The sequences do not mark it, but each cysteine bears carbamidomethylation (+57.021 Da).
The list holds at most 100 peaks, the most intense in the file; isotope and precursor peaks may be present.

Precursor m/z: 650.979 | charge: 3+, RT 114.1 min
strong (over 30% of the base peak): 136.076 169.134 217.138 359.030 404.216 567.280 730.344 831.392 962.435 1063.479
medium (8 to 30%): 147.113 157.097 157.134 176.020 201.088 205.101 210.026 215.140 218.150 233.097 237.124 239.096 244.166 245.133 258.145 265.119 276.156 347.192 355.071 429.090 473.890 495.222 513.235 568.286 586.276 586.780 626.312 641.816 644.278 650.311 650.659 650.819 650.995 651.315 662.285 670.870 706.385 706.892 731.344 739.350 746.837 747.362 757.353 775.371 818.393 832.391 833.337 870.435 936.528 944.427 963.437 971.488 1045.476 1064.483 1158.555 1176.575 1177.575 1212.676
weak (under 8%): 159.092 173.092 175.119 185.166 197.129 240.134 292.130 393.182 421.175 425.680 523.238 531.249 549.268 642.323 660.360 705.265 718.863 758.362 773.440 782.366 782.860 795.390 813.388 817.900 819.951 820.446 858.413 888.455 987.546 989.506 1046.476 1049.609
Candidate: LMTDGGSLLTMTYYGAEK
P(correct): 99%
Alternative assignments: none
Share of listed intensity explained: 59%
Bonds covered: 12 of 17
Precursor neutral mass: 1949.915 Da
Residues whose order the peaks leave open: L1-M2, T3-S7
Fragment annotation: 136.076 (imm(Y)), 147.113 (y1), 173.092 (internal-AE-CO), 197.129 (internal-LT-H2O), 201.088 (internal-AE), 205.101 (internal-MT-CO), 215.140 (internal-LT), 217.138 (a2), 233.097 (internal-MT), 237.124 (internal-TY-CO), 245.133 (b2), 258.145 (y2-H2O), 265.119 (internal-TY), 276.156 (y2), 292.130 (internal-YGA), 347.192 (y3), 404.216 (y4), 421.175 (internal-YGAE), 523.238 (y9-H2O^2), 549.268 (y5-H2O), 567.280 (y5), 568.286 (y5 13C), 644.278 (b7-H2O), 662.285 (b7), 730.344 (y6), 731.344 (y6 13C), 757.353 (b8-H2O), 758.362 (b8-H2O 13C), 775.371 (b8), 813.388 (y7-H2O), 831.392 (y7), 832.391 (y7 13C), 870.435 (b9-H2O), 888.455 (b9), 944.427 (y8-H2O), 962.435 (y8), 963.437 (y8 13C), 971.488 (b10-H2O), 989.506 (b10), 1045.476 (y9-H2O), 1046.476 (y9-H2O 13C), 1063.479 (y9), 1064.483 (y9 13C), 1158.555 (y10-H2O), 1176.575 (y10), 1177.575 (y10 13C)

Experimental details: The digestion used trypsin. The measurements were made on Q Exactive.